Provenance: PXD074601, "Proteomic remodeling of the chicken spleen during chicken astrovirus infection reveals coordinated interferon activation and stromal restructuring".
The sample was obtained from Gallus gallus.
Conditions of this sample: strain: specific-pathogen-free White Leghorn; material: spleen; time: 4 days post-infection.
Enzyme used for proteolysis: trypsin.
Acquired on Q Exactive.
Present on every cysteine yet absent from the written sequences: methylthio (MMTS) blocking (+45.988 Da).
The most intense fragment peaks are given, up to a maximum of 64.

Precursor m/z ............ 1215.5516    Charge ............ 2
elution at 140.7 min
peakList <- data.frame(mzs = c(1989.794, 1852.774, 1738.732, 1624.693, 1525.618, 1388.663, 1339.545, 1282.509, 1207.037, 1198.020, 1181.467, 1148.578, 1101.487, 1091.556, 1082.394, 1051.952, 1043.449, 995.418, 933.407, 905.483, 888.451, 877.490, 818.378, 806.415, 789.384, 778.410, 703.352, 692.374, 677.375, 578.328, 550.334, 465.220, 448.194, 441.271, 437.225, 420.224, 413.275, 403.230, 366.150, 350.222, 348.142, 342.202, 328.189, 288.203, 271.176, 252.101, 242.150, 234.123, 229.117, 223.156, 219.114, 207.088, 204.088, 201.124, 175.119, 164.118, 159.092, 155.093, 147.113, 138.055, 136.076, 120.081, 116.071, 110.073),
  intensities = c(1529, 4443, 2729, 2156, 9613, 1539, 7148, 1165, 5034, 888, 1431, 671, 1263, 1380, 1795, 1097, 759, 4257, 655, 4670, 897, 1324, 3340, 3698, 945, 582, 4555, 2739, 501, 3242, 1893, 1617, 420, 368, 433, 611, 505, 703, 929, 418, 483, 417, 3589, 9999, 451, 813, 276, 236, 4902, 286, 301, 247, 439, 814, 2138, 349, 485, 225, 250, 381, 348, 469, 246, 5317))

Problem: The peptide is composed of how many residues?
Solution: It has 20 residues.

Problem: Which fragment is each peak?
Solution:
  175.119 y1
  288.203 y2
  403.230 y3
  703.352 y5
  818.378 y6
  933.407 y7
  1082.394 y8
  1181.467 y9
  1282.509 y10
  1339.545 y11
  1525.618 y12
  1624.693 y13
  1738.732 y14
  1852.774 y15
  995.418 y16^2
  1051.952 y17^2
  1101.487 y18^2
  229.117 b2
  328.189 b3
  441.271 b4
  578.328 b5
  692.374 b6
  806.415 b7
  905.483 b8
  1091.556 b9
  1148.578 b10
  271.176 y2-NH3
  1043.449 y17-NH3^2
  789.384 b7-NH3
  888.451 b8-NH3
  201.124 a2
  413.275 a4
  550.334 a5
  877.490 a8
  1207.037 precursor-NH3^2
  342.202 EVL internal
  366.150 HNN internal
  465.220 HNNV internal
  110.073 immonium H
  159.092 immonium W

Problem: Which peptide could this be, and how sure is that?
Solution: VEVLHNNVWGTVCDDNWDLR, 99%

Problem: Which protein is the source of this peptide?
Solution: Soluble scavenger receptor cysteine-rich domain-containing protein SSC5D (PIT54, A0A8V0XEL0), residues 300 to 319; it is shared, with other genes numbering 1.